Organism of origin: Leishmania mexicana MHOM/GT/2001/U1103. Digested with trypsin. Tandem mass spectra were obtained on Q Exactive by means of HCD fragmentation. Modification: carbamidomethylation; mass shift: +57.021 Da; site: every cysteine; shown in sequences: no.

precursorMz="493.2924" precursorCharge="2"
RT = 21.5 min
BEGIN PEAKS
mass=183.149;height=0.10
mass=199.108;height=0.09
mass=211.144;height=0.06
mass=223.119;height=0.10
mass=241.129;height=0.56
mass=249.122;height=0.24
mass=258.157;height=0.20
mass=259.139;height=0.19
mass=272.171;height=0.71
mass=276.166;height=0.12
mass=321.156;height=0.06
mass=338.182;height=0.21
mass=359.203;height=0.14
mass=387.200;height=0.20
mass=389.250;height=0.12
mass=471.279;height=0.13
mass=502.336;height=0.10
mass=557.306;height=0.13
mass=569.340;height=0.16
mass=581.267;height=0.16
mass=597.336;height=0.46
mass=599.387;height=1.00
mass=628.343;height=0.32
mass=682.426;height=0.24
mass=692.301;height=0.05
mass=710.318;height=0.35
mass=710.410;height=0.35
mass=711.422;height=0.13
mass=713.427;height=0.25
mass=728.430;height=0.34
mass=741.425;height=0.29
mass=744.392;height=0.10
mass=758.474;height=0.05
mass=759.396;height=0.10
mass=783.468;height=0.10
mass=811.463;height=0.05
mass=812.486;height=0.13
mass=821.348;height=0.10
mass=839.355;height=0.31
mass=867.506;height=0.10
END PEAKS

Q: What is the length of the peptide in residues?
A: 8 residues in total.

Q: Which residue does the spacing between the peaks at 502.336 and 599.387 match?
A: A difference of 97.051 is observed; it matches proline (P), residue mass 97.053.

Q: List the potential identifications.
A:
1. TREPLITR | high, 99%

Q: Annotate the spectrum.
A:
  183.149 internal PL-28
  211.144 internal PL
  241.129 b2-17
  258.157 b2
  259.139 y2-17
  276.166 y2
  359.203 a3
  387.200 b3
  389.250 y3
  502.336 y4
  569.340 a5
  597.336 b5
  599.387 y5
  682.426 a6
  710.410 b6
  728.430 y6
  783.468 a7
  811.463 b7
  867.506 y7-17

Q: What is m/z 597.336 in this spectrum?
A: m/z 597.336 is b5: the first 5 residues (TREPL), charge 1+.